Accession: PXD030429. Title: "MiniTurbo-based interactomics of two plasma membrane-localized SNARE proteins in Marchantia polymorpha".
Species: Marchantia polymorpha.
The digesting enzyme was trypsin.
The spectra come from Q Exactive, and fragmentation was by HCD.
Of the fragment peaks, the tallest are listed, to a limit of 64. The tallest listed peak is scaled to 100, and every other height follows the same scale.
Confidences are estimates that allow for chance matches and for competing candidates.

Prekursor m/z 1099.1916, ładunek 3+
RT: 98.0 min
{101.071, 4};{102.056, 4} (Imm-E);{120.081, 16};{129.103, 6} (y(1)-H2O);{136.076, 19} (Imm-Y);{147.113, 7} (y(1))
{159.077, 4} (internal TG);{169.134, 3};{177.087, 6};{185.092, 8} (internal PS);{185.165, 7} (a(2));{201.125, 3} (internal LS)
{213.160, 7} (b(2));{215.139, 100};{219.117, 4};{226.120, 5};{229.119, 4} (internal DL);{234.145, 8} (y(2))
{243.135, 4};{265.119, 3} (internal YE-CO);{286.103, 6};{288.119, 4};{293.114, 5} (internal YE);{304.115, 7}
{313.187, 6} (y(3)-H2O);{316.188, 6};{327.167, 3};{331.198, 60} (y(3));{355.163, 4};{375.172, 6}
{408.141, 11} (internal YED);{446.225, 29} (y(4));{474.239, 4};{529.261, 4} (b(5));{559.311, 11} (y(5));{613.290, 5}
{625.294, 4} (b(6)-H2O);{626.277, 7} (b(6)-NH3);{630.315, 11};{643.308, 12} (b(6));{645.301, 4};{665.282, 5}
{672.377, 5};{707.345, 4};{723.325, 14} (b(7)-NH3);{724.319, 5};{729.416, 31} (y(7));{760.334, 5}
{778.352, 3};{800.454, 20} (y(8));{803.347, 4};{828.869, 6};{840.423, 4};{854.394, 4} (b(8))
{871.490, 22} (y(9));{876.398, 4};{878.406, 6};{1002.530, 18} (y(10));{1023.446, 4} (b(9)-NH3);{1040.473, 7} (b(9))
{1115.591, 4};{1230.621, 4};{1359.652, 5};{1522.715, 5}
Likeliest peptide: VLSNDNPNWGYNAATGVYEDLMAAGIIDPSK
Confidence in the match: 0.99
Close rivals: n/a
Modified residues: none; Formula: C145H219N37O49S; Monoisotopic mass: 3294.5503 Da; Precursor mass error: +0.8 ppm; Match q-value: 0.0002; Source protein: RuBisCO large subunit-binding protein subunit beta, chloroplastic (AXG93_3040s1370, A0A176VZV5)